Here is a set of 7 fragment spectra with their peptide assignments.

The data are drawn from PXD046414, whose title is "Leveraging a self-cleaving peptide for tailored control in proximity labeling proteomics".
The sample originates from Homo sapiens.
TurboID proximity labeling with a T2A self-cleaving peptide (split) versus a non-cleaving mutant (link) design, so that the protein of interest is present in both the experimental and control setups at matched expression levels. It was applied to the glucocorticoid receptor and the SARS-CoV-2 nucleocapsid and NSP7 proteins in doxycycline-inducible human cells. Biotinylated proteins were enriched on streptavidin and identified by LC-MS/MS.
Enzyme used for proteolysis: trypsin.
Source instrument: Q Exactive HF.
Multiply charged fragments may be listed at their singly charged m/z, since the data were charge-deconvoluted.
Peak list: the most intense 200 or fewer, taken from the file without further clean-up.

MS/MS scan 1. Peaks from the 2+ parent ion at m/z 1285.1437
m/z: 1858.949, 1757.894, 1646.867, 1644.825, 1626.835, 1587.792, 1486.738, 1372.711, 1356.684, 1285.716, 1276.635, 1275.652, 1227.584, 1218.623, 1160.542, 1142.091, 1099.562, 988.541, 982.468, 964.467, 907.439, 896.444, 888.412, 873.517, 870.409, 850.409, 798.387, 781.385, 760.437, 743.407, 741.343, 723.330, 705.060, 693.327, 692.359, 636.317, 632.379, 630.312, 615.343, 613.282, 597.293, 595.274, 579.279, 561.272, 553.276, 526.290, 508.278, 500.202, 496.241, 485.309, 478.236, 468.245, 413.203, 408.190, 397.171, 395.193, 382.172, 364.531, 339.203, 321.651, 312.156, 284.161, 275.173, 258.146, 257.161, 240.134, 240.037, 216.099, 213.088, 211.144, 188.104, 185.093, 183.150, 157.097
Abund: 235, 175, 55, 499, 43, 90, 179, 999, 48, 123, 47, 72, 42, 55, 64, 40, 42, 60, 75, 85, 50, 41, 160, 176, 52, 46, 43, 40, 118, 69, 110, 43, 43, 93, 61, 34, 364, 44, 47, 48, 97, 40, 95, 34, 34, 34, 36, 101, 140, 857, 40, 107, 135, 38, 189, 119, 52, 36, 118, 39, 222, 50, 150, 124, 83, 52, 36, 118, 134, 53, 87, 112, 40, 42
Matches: {"NTPSPDVTLGTNPGTEDIQFPIQK": 0.99}
Monoisotopic mass: 2568.2708 Da | Intensity explained: 76% | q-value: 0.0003 | Protein: SURP and G-patch domain-containing protein 2 (SUGP2, Q8IX01) | Position in protein: 274-297 | Protein's organism: Homo sapiens
Labelled peaks:
mz,ion
157.097,internal PS-CO
183.150,internal PI-CO
185.093,internal PS
188.104,a2+
211.144,internal PI
213.088,internal PD
216.099,b2+
257.161,y2-H2O+
258.146,y2-NH3+
275.173,y2+
312.156,internal PDV
339.203,internal PIQ
382.172,b4-H2O+
397.171,internal PSPD
413.203,internal PDVT
485.309,y4+
496.241,internal PSPDV
526.290,internal PDVTL
613.282,internal PGTEDI
615.343,y5-NH3+
632.379,y5+
693.327,b7-H2O+
743.407,y6-NH3+
760.437,y6+
873.517,y7+
907.439,b9-H2O+
964.467,b10-H2O+
982.468,b10+
988.541,y8+
1099.562,y9-H2O+
1218.623,y10+
1275.652,y11+
1276.635,precursor-NH3++
1372.711,y12+
1486.738,y13+
1587.792,y14+
1626.835,y15-H2O+
1644.825,y15+
1757.894,y16+
1858.949,y17+

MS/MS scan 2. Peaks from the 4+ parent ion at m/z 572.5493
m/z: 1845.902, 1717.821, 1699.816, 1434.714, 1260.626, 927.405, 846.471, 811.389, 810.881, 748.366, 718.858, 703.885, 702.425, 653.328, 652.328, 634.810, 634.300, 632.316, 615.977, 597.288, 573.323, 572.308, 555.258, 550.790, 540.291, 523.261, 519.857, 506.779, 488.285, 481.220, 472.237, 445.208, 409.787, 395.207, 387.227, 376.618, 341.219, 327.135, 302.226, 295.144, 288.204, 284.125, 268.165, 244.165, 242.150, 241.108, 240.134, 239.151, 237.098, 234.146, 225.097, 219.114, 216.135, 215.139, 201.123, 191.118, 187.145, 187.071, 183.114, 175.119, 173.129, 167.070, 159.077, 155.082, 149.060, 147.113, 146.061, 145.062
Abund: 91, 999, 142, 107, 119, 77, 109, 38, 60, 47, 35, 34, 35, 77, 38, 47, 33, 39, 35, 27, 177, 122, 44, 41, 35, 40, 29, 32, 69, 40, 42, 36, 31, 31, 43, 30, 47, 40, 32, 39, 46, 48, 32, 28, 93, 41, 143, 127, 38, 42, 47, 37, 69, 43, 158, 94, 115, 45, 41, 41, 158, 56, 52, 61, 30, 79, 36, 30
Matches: {"VTLQKPGESSGEGLRPQMASSK": 0.90}
Monoisotopic mass: 2286.1638 Da | Intensity explained: 55% | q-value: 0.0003 | Protein: Mediator of RNA polymerase II transcription subunit 1 (MED1, Q15648) | Position in protein: 1408-1429 | Protein's organism: Homo sapiens
Labelled peaks:
mz,ion
145.062,internal SG
147.113,y1+
155.082,internal PG
159.077,internal AS
173.129,a2+
183.114,b2-H2O+
187.071,internal GE
187.145,internal TL-CO
201.123,b2+
215.139,internal TL
216.135,y2-H2O+
234.146,y2+
242.150,internal LQ
284.125,internal PGE
523.261,y5+
615.977,y18+++
634.300,y6-NH3+
748.366,y7+
810.881,y16++
811.389,y16++ isotope
1260.626,y12+
1434.714,y14+
1699.816,y17-H2O+
1717.821,y17+
1845.902,y18+

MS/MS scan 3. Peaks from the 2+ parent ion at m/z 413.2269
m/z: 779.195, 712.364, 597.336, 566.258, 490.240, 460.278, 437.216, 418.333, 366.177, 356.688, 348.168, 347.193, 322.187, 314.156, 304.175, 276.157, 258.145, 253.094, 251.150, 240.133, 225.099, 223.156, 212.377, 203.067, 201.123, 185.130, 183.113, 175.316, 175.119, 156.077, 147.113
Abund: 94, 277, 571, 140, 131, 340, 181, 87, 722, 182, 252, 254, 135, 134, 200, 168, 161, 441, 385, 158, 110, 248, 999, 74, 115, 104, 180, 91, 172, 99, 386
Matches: {"LDHLAEK": 0.99}
Monoisotopic mass: 824.4392 Da | Intensity explained: 68% | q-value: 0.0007
Labelled peaks:
mz,ion
147.113,y1+
185.130,internal LA
201.123,a2+
223.156,internal HL-CO
225.099,internal DH-CO
240.133,b4++
251.150,internal HL
253.094,internal DH
258.145,y2-H2O+
276.157,y2+
322.187,internal HLA
347.193,y3+
348.168,b3-H2O+
356.688,y6++
366.177,b3+
437.216,internal DHLA
460.278,y4+
597.336,y5+
712.364,y6+

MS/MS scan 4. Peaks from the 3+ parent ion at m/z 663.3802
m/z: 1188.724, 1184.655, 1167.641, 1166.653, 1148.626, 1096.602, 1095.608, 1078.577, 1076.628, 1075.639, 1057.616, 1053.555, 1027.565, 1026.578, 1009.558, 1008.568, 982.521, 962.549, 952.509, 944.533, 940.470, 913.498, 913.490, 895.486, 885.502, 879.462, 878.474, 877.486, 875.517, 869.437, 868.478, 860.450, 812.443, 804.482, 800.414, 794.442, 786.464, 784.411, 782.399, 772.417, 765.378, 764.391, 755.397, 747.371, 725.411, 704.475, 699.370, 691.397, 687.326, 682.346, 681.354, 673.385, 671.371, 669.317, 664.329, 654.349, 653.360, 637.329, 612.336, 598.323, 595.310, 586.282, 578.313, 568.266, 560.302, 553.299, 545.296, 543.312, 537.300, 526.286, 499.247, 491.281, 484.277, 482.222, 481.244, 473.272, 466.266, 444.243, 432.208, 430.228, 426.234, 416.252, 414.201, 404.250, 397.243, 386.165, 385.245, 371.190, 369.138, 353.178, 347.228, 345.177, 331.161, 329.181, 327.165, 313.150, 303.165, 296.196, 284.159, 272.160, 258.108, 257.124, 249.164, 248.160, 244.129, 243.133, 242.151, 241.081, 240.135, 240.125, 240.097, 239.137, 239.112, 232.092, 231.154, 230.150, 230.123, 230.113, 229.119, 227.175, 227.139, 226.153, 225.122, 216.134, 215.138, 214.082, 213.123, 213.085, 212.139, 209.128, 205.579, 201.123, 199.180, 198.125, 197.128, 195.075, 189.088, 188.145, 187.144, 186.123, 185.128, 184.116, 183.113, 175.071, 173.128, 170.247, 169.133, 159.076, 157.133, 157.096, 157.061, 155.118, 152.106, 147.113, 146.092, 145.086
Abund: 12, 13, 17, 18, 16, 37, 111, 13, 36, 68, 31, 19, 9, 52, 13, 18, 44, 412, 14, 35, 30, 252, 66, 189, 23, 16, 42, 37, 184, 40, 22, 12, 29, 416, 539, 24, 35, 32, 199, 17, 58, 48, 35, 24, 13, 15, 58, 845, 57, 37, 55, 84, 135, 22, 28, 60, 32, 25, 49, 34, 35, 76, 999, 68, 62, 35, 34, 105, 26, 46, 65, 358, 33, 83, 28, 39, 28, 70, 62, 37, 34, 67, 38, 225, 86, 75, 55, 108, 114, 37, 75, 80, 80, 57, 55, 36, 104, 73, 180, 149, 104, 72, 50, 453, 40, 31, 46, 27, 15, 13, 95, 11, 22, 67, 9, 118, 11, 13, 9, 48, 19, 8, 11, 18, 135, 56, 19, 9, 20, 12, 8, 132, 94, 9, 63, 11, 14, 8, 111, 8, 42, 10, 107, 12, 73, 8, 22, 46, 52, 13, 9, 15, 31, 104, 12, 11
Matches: {"LTSLQQELLSALLSSGVTK": 0.99}
Monoisotopic mass: 1987.1201 Da | Intensity explained: 78% | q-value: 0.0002 | Protein: Hepatocyte nuclear factor 1-beta (HNF1B, P35680) | Position in protein: 5-23 | Protein's organism: Homo sapiens
Labelled peaks:
mz,ion
147.113,y1+
157.061,internal SS-H2O
157.096,internal GV
157.133,internal AL-CO
159.076,internal SA
173.128,internal SL-CO
175.071,internal SS
183.113,internal SL-H2O
184.116,internal SL-H2O isotope
185.128,internal AL
187.144,a2+
188.145,a2+ isotope
189.088,internal TS
197.128,b2-H2O+
199.180,internal LL-CO
201.123,internal SL
214.082,internal SSG-H2O
215.138,b2+
225.122,internal EL-H2O
227.175,internal LL
230.113,internal QE-CO
230.150,y2-H2O+
231.154,y2-H2O+ isotope
232.092,internal SSG
240.097,internal QE-H2O
242.151,internal LQ
243.133,internal EL
244.129,internal SGV
248.160,y2+
249.164,y2+ isotope
257.124,internal QQ
258.108,internal QE
272.160,internal LSA
284.159,b3-H2O+
329.181,internal SLQ
331.161,internal SSGV
345.177,internal LSSG
347.228,y3+
353.178,internal QEL-H2O
371.190,internal QEL
385.245,internal LLSA
386.165,internal QQE
397.243,b4-H2O+
404.250,y4+
430.228,internal TSLQ
473.272,y5-H2O+
484.277,internal QELL
491.281,y5+
499.247,internal LQQE
526.286,b5-NH3+
543.312,b5+
560.302,y6-H2O+
578.313,y6+
653.360,b6-H2O+
654.349,b6-NH3+
671.371,b6+
673.385,y7-H2O+
691.397,y7+
772.417,a7+
782.399,b7-H2O+
786.464,y8-H2O+
800.414,b7+
804.482,y8+
875.517,y9+
885.502,a8+
895.486,b8-H2O+
913.498,b8+
944.533,y10-H2O+
962.549,y10+
1008.568,b9-H2O+
1009.558,b9-NH3+
1026.578,b9+
1057.616,y11-H2O+
1075.639,y11+
1095.608,b10-H2O+
1096.602,b10-H2O+ isotope
1184.655,b11+
1188.724,y12+

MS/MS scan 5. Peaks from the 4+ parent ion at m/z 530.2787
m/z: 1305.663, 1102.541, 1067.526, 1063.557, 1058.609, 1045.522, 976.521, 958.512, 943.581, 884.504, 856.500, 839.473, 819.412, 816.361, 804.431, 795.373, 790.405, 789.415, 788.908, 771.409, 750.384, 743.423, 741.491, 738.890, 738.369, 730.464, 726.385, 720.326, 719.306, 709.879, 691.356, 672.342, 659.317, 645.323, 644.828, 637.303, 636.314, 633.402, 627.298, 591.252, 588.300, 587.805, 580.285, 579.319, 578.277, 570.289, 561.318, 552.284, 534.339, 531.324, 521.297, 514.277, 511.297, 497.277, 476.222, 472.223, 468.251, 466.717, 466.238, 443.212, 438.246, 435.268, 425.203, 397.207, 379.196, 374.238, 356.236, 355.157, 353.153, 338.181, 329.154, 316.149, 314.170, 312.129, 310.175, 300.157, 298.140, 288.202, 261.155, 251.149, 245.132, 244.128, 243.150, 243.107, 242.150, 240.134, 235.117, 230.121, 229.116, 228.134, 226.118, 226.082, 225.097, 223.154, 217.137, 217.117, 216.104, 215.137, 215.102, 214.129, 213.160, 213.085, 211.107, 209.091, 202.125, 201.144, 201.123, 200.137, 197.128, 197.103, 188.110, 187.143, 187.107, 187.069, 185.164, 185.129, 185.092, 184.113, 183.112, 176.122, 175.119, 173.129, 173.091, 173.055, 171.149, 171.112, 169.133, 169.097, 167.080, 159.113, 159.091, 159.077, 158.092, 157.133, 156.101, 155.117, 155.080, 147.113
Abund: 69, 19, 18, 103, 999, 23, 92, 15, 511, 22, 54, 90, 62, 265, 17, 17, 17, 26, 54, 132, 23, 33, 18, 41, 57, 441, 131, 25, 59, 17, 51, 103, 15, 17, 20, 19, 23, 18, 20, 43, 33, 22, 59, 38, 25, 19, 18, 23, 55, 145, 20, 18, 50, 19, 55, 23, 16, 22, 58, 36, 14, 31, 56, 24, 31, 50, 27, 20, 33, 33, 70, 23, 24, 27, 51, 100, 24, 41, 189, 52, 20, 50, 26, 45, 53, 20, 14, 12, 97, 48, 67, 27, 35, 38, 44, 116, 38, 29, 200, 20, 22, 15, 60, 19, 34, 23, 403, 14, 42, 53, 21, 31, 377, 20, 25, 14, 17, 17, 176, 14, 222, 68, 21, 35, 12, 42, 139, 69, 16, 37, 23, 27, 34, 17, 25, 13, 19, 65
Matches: {"EVVDVTGLNQSHLSQHLNK": 0.99}
Monoisotopic mass: 2117.0865 Da | Intensity explained: 23% | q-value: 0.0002 | Protein: Hepatocyte nuclear factor 1-beta (HNF1B, P35680) | Position in protein: 138-156 | Protein's organism: Homo sapiens
Labelled peaks:
mz,ion
147.113,y1+
201.123,a2+
202.125,a2+ isotope
211.107,b2-H2O+
229.116,b2+
230.121,b2+ isotope
244.128,y2-NH3+
245.132,y2-NH3+ isotope
261.155,y2+
298.140,internal DVT-H2O
310.175,b3-H2O+
314.170,internal VVD
316.149,internal DVT
338.181,internal SHL
353.153,internal QSH
374.238,y3+
425.203,b4-H2O+
443.212,b4+
466.238,internal QSHL
511.297,y4+
587.805,y10-NH3++
644.828,y11-NH3++
709.879,y12++
726.385,y6+
788.908,y14++
789.415,y14++ isotope
839.473,y7+
958.512,y8-H2O+
976.521,y8+
1063.557,y9+
1305.663,y11+

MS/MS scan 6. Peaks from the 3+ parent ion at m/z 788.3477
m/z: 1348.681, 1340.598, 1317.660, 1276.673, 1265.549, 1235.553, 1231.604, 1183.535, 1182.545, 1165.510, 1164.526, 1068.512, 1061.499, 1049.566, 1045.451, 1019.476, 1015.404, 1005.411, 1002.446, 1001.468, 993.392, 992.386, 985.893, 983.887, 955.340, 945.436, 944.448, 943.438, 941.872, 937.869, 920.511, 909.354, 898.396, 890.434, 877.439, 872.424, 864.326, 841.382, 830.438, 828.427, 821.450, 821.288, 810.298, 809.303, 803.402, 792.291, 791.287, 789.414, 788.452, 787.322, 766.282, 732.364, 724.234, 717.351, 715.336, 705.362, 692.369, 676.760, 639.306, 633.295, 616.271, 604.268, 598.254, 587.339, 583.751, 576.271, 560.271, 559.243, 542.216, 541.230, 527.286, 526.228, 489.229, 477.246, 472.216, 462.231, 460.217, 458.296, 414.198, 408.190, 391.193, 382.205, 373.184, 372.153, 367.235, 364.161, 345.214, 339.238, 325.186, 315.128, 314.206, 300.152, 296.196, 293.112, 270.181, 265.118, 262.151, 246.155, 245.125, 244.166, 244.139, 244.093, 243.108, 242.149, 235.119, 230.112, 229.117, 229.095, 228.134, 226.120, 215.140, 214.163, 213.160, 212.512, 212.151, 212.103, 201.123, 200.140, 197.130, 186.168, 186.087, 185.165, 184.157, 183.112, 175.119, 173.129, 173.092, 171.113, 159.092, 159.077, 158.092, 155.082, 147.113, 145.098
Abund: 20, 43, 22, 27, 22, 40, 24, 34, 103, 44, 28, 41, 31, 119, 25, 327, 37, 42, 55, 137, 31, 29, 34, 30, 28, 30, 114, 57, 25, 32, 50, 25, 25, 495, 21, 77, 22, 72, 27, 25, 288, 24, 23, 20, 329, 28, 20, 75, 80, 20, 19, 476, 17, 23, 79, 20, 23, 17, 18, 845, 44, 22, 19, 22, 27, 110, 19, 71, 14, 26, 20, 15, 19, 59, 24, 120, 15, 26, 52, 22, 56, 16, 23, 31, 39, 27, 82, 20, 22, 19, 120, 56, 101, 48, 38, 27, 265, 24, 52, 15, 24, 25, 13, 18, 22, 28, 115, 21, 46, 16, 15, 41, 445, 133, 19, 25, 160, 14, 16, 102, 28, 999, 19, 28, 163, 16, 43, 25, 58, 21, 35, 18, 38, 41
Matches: {"LDAWEEAQVEFM(ox)ASHGNDAAR": 0.90}
Monoisotopic mass: 2362.0284 Da | Intensity explained: 8% | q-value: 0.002 | Protein: Arf-GAP with dual PH domain-containing protein 1 (ADAP1, O75689) | Position in protein: 62-82 | Protein's organism: Homo sapiens
Labelled peaks:
mz,ion
158.092,y1-NH3+
159.092,imm W
175.119,y1+
201.123,a2+
229.117,b2+
246.155,y2+
265.118,y5-NH3++
300.152,b3+
414.198,y8++
898.396,y9+
1015.404,b18-NH3++
1045.451,y10+

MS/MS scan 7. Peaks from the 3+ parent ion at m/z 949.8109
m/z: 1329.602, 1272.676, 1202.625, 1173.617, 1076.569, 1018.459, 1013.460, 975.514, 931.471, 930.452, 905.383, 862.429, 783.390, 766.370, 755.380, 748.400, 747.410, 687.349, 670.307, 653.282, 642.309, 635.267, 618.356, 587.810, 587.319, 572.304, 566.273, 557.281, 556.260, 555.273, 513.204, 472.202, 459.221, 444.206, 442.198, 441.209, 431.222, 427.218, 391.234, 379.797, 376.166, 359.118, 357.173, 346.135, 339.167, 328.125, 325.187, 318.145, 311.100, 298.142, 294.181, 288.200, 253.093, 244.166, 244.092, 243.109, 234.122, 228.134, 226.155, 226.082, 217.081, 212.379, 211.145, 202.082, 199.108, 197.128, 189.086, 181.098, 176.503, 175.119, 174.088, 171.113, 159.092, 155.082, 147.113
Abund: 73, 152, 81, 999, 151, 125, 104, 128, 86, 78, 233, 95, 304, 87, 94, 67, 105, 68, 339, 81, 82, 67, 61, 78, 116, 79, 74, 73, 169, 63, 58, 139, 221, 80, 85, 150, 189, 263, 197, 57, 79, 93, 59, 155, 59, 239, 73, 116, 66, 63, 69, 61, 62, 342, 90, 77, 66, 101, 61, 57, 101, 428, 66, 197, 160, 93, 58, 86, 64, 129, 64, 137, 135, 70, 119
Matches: {"NSSGIISENQANNFVVPTLDENIFPK": 0.99}
Monoisotopic mass: 2846.4087 Da | Intensity explained: 64% | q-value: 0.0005 | Protein: MAX gene-associated protein (MGA, Q8IWI9) | Position in protein: 941-966 | Protein's organism: Homo sapiens
Labelled peaks:
mz,ion
147.113,y1+
171.113,internal GI
174.088,a2+
181.098,internal PT-H2O
189.086,internal SE-CO
197.128,internal VP
199.108,internal PT
202.082,b2+
217.081,internal SE
226.082,internal EN-H2O
226.155,y2-H2O+
228.134,internal NI
243.109,internal NQ
244.092,internal EN
244.166,y2+
328.125,b4-H2O+
346.135,b4+
359.118,internal DEN
391.234,y3+
427.218,internal PTLD
431.222,a5+
441.209,b5-H2O+
442.198,b5-NH3+
444.206,internal ISEN
459.221,b5+
472.202,internal LDEN
555.273,b6-NH3+
556.260,internal PTLDE
572.304,b6+
618.356,y5+
642.309,b7-NH3+
670.307,internal PTLDEN
747.410,y6+
862.429,y7+
975.514,y8+
1013.460,b10-NH3+
1076.569,y9+
1173.617,y10+
1272.676,y11+
1329.602,b13+